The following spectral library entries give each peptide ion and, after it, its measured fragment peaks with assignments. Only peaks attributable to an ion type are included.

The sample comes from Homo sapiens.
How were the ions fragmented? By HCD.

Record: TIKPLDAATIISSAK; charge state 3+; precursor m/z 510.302
[129.103, 526] = y1-18
[130.087, 90] = y1-17
[147.113, 170] = y1
[159.076, 33] = internal-SA
[183.149, 110] = internal-PL-28
[187.145, 1000] = a2
[197.129, 55] = b2-18
[200.140, 46] = y2-18
[201.124, 66] = y2-17
[211.144, 50] = internal-PL
[215.140, 219] = b2
[218.150, 114] = y2
[305.183, 171] = y3
[326.171, 204] = internal-PLD
[339.240, 33] = internal-IKP
[374.205, 78] = y4-18
[392.215, 466] = y4
[397.208, 102] = internal-PLDA
[454.270, 94] = internal-KPLD
[487.290, 58] = y5-18
[505.299, 907] = y5
[618.383, 270] = y6
[648.880, 50] = y13-18(2+)
[668.399, 144] = b6
[719.431, 300] = y7
[721.428, 45] = b7-18
[739.435, 142] = b7
[772.458, 57] = y8-18
[790.473, 49] = y8
[792.464, 57] = b8-18
[810.474, 59] = b8
[843.487, 67] = y9-18
[893.514, 79] = b9-18
[958.525, 89] = y10-18
ID confidence: 0.99

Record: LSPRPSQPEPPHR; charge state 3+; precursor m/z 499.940
[173.130, 204] = a2
[175.120, 111] = y1
[199.109, 43] = internal-PE-28
[201.125, 199] = b2
[227.103, 154] = internal-PE
[253.648, 179] = y4(2+)
[254.163, 29] = internal-PR
[366.697, 46] = y6(2+)
[374.709, 21] = b7-18(2+)
[383.715, 41] = b7(2+)
[409.233, 50] = y3
[488.276, 27] = y4-18
[489.258, 26] = y4-17
[506.288, 1000] = y4
[566.311, 174] = internal-PRPSQ
[635.325, 32] = y5
[640.835, 102] = y11-17(2+)
[649.346, 575] = y11(2+)
[653.338, 37] = b12-18(2+)
[692.862, 122] = y12(2+)
[732.385, 182] = y6
[766.430, 338] = b7
[1044.533, 43] = y9
ID confidence: 0.99

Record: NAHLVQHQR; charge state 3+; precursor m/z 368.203
[110.072, 1000] = imm(H)
[175.120, 294] = y1
[220.623, 182] = y3(2+)
[223.156, 146] = internal-HL-28
[251.151, 185] = internal-HL
[266.125, 66] = internal-QH
[276.141, 96] = y4-17(2+)
[286.151, 147] = y2-17
[303.179, 520] = y2
[306.508, 190] = y7(3+)
[390.728, 115] = y6(2+)
[423.212, 52] = y3-17
[436.232, 49] = b4
[440.238, 631] = y3
[450.746, 69] = y7-17(2+)
[459.259, 141] = y7(2+)
[551.270, 234] = y4-17
[568.298, 251] = y4
[650.335, 59] = y5-17
[667.366, 240] = y5
[780.450, 108] = y6
ID confidence: 0.99

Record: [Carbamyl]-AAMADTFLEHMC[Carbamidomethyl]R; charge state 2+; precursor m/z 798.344
[104.052, 562] = imm(M)
[110.070, 129] = imm(H)
[115.049, 649] = b1
[120.080, 224] = imm(F)
[158.091, 245] = a2
[175.088, 206] = internal-AM-28
[175.117, 194] = y1
[186.086, 1000] = b2
[203.083, 121] = internal-AM
[217.080, 57] = internal-DT
[221.126, 37] = internal-TF-28
[249.123, 38] = internal-TF
[267.106, 59] = internal-EH
[269.105, 78] = internal-HM
[274.120, 107] = internal-AMA
[288.117, 75] = internal-ADT
[289.130, 43] = a3
[317.125, 438] = b3
[318.109, 140] = internal-MAD
[335.147, 156] = y2
[388.162, 115] = b4
[389.146, 63] = internal-AMAD
[435.183, 28] = internal-ADTF
[449.160, 35] = y3-17
[466.186, 167] = y3
[586.219, 134] = b6-18
[603.244, 511] = y4
[714.273, 47] = y5-18
[732.286, 366] = y5
[845.370, 365] = y6
[992.436, 240] = y7
[1093.482, 348] = y8
[1191.490, 48] = y9-17
[1208.505, 277] = y9
[1279.544, 283] = y10
[1410.574, 35] = y11
ID confidence: 0.99